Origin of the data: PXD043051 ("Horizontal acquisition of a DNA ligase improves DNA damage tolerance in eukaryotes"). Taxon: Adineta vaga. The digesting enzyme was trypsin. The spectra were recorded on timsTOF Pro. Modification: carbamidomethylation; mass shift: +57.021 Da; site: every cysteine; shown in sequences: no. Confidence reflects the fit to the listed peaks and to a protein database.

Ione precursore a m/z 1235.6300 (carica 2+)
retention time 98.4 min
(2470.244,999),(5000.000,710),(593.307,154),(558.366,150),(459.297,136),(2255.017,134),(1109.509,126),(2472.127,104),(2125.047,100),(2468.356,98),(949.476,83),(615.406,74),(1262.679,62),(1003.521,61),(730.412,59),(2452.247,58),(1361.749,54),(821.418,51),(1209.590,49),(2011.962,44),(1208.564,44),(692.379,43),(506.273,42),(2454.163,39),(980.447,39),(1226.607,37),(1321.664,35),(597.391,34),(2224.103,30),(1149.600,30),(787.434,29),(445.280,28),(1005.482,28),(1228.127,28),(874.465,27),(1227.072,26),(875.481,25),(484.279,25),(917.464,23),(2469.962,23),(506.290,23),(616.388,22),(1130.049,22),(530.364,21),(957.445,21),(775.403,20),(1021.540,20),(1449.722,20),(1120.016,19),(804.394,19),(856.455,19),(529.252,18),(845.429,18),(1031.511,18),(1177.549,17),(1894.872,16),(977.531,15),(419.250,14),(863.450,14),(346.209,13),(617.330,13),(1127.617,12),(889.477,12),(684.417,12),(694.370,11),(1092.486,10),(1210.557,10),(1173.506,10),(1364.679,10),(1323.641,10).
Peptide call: VFVLVGDGSFQLVCQEVSSMLR, 0.99
Chemical formula: C109H176N28O33S2
Monoisotopic mass: 2469.2396 Da
Precursor mass error: +2.4 ppm
Bonds covered: 17 of 21
Precursor neutral mass: 2469.245 Da
Residues whose order the peaks leave open: V1-F2, G6-D7, M20-R22
Peaks accounted for: [(419.250, "y3"), (506.273, "y4"), (593.307, "y5"), (692.379, "y6"), (821.418, "y7"), (949.476, "y8"), (1109.509, "y9"), (1208.564, "y10"), (1321.664, "y11"), (1449.722, "y12"), (2011.962, "y18"), (2125.047, "y19"), (2224.103, "y20"), (346.209, "b3"), (459.297, "b4"), (558.366, "b5"), (730.412, "b7"), (787.434, "b8"), (874.465, "b9"), (1021.540, "b10"), (1149.600, "b11"), (1262.679, "b12"), (1361.749, "b13"), (804.394, "y7-17"), (1092.486, "y9-17"), (1894.872, "y17-18"), (856.455, "b9-18"), (1003.521, "b10-18"), (1226.607, "prec-18^2+"), (2470.244, "prec")]